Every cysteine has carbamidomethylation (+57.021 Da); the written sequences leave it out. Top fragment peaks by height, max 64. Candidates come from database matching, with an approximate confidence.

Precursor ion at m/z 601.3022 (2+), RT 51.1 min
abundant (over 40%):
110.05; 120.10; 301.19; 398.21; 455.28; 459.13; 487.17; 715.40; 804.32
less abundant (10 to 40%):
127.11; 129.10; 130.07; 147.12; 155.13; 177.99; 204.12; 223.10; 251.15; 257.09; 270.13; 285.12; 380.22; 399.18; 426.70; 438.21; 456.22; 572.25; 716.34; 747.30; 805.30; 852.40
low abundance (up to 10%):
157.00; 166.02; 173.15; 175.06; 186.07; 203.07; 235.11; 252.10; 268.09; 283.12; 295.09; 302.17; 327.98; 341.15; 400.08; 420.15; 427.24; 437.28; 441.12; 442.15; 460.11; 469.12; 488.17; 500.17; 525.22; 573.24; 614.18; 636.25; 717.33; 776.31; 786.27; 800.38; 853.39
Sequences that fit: {"SDFHLFGPPGK": "99%"}
Modified residues: none | Formula: C57H80N14O15 | Calculated monoisotopic mass: 1200.5928 Da | Precursor error: -2.4 ppm | Matched intensity: 70% | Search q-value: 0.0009
Fragment annotation: 110.05 H immonium; 120.10 F immonium; 129.10 y1-H2O; 147.12 y1; 175.06 a2; 203.07 b2; 204.12 y2; 283.12 y3-H2O; 301.19 y3; 380.22 y4-H2O; 398.21 y4; 399.18 y4 M+1; 426.70 y8++; 437.28 y5-H2O; 438.21 y5-NH3; 455.28 y5; 456.22 y5 M+1; 469.12 b4-H2O; 487.17 b4; 488.17 b4 M+1; 572.25 a5; 715.40 y7; 716.34 y7 M+1; 747.30 b6; 776.31 a7; 786.27 b7-H2O; 804.32 b7; 805.30 b7 M+1; 852.40 y8; 853.39 y8 M+1

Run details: The digesting enzyme was trypsin. Fragmented by HCD. The fragment scans are low resolution (about ±0.5 m/z).